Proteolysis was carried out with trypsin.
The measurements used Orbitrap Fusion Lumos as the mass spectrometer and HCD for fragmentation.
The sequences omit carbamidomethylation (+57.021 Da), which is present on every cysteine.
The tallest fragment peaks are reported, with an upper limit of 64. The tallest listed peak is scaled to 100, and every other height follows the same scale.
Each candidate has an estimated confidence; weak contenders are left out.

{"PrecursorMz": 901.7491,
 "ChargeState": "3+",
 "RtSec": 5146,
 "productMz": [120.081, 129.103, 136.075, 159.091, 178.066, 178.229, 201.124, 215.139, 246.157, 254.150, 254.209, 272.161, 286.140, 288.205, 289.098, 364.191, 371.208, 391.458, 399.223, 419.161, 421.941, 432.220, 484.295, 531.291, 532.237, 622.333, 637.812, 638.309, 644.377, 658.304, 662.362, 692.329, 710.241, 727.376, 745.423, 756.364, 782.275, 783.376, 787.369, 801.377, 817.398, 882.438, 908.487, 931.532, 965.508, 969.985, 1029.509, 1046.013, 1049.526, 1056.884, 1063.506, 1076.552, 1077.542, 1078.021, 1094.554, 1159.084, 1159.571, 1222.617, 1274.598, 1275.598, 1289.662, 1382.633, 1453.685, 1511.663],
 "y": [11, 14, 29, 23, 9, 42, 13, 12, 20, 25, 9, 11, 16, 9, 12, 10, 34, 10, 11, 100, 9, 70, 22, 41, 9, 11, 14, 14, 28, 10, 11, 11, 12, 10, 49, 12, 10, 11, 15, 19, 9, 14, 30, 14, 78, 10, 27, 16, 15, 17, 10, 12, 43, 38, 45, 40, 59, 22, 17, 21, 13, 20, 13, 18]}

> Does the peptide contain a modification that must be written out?
No modification to report.

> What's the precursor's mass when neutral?
Applying (m/z − 1.00728) × 3 yields 2702.225 Da.

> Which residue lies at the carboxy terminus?
Arginine, i.e. R.

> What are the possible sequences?
EIWGTDVVEYECQEGYTLVGEAR
Estimated confidence: 0.99

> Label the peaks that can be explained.
136.08: immonium Y, 159.09: immonium W, 215.14: a2+, 246.16: y2+, 286.14: int(VGE), 289.10: int(CQ), 399.22: int(LVGE), 432.22: y4+, 531.29: y5+, 644.38: y6+, 745.42: y7+, 783.38: b7-H2O+, 801.38: b7+, 882.44: b8-H2O+, 908.49: y8+, 965.51: y9+, 1029.51: b9+, 1076.55: y10-H2O+, 1077.54: y10-NH3+, 1094.55: y10+, 1222.62: y11+, 1382.63: y12+, 1511.66: y13+

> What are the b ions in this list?
b7 and b9.

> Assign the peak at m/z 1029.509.
For m/z 1029.509, the assignment is b9+: the first 9 residues (EIWGTDVVE), charge 1+.